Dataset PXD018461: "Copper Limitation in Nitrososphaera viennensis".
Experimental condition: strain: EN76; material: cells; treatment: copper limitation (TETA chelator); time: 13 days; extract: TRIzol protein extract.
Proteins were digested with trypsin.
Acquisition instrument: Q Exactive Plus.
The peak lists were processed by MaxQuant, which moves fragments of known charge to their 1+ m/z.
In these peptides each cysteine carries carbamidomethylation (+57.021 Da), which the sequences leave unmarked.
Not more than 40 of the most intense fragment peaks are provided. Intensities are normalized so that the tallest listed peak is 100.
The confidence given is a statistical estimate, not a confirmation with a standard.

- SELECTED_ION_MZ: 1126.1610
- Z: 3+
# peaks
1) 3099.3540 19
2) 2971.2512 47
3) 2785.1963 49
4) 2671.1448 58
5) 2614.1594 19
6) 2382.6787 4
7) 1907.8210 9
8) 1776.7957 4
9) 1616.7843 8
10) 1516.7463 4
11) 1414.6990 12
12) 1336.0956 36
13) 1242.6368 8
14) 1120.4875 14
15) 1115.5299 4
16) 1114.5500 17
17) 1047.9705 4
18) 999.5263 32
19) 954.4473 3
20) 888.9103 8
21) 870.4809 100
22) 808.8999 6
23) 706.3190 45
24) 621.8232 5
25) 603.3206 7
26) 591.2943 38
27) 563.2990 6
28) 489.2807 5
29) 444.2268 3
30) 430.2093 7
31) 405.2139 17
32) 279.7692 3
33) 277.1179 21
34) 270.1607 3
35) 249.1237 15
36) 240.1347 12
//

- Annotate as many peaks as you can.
  870.4809 (y9) | 2671.1448 (y24) | 706.3190 (b5) | 591.2943 (b4) | 1336.0956 (y24^2) | 999.5263 (y10) | 277.1179 (b2) | 2614.1594 (y23) | 405.2139 (b3) | 1114.5500 (y11) | 249.1237 (a2) | 1120.4875 (b9) | 1414.6990 (y14) | 1907.8210 (y18) | 1242.6368 (y12) | 888.9103 (y17^2) | 1616.7843 (y16) | 603.3206 (y6) | 430.2093 (internal-KWD) | 563.2990 (a4) | 808.8999 (y16^2) | 621.8232 (y12^2) | 489.2807 (y5) | 1776.7957 (y17) | 444.2268 (internal-EKW) | 954.4473 (y18^2)

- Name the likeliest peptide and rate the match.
  1. FEKWDGPMEYWMCTTGDKDEPGINGGLSR (almost certain)

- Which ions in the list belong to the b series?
  b2, b3, b4, b5 and b9.

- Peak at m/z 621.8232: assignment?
  The ion y12^2 accounts for m/z 621.8232: the last 12 residues (KDEPGINGGLSR), charge 2+.

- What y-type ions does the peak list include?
  y5, y6, y9, y10, y11, y12, y14, y16, y17, y18, y23 and y24.